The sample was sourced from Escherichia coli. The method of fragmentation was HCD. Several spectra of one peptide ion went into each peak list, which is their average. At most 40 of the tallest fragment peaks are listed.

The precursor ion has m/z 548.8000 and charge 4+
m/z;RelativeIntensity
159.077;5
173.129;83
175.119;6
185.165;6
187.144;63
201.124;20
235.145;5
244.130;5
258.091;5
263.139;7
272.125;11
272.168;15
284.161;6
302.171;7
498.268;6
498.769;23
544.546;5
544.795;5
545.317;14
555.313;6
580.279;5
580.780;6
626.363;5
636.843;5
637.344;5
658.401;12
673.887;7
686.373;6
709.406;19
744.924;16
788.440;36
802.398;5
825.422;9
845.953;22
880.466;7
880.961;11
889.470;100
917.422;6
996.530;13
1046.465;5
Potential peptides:
#1 SITLSDSAAARVNTFLANRGK 0.99
Modified residues: none; Calculated monoisotopic mass: 2191.1709 Da; Protein: Iron-binding protein IscA (iscA, P0AAC8); Protein positions: 2-22
Peak identities: 159.077 int SA | 173.129 a2 | 201.124 b2 | 284.161 b3-H2O | 302.171 b3 | 498.769 y19^4+ | 544.546 precursor-NH3^4+ | 544.795 precursor-NH3^4+ 13C | 545.317 y5 | 658.401 y6 | 673.887 y12^2+ | 709.406 y13^2+ | 744.924 y14^2+ | 788.440 y15^2+ | 845.953 y16^2+ | 880.466 y17-H2O^2+ | 880.961 y17-NH3^2+ | 889.470 y17^2+ | 996.530 y19^2+